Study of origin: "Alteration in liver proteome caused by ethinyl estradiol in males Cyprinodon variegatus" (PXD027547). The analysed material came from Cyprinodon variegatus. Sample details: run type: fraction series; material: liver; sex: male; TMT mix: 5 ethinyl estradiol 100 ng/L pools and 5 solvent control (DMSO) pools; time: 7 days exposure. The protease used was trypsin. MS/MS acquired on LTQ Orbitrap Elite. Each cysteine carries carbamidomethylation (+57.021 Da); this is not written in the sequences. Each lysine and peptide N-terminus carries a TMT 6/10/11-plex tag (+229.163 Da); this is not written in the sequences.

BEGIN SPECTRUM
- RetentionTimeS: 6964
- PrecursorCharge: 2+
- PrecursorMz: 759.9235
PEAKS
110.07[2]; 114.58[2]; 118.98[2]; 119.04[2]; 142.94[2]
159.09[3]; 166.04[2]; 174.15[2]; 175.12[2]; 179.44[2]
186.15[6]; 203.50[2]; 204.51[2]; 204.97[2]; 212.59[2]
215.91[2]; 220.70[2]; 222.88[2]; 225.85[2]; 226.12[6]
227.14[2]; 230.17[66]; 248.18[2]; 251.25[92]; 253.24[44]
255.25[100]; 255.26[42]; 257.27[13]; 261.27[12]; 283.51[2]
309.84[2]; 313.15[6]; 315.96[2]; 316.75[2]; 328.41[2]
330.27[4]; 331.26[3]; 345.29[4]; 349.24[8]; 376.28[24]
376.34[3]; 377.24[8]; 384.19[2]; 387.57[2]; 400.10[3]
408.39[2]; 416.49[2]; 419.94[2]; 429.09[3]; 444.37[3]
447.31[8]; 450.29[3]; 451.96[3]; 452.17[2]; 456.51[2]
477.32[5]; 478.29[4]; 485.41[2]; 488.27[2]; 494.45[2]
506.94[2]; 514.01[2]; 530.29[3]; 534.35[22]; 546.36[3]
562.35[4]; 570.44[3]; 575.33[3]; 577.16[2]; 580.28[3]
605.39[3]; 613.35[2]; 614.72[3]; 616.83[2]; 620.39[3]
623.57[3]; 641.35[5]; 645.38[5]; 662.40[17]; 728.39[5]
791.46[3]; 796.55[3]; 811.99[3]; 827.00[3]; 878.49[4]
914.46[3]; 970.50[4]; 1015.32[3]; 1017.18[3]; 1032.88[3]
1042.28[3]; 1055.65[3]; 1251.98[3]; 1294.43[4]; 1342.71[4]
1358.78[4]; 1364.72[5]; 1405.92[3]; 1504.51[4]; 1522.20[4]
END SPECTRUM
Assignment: FTYSWQTK (probable)
Mods: only the fixed ones; Chemical formula: C67[13C]8H109N13[15N]2O18; Calculated monoisotopic mass: 1517.8284 Da; Error: +2.7 ppm; Intensity explained: 21%; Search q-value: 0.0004; Stretches of unproven order: none
Peaks accounted for: 159.09 imm W; 230.17 cleaved tag; 349.24 a1; 376.28 y1; 377.24 b1; 450.29 a2; 477.32 y2; 478.29 b2; 605.39 y3; 613.35 a3; 641.35 b3; 728.39 b4; 791.46 y4; 878.49 y5; 914.46 b5